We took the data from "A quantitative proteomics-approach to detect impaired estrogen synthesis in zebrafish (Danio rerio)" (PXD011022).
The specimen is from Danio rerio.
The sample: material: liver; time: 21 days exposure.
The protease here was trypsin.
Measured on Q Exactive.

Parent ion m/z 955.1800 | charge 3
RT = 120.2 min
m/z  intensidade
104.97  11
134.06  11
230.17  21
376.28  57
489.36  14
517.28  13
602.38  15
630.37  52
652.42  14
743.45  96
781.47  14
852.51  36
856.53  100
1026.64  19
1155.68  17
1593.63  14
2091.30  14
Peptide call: (tmt)-TEGIILIGEIGGDAEENAAEYLK(tmt) [0.99]
Precursor error: -3.0 ppm | Intensity explained: 87% | Bonds covered: 11 of 22 | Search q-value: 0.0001 | From protein: Succinate--CoA ligase [ADP/GDP-forming] subunit alpha, mitochondrial (suclg1, Q66I58)
Interpreted peaks: intact tag 230.17; y1 376.28; y2 489.36; b3 517.28; b4 630.37; y3 652.42; b5 743.45; y4 781.47; y5 852.51; b6 856.53; b8 1026.64; b9 1155.68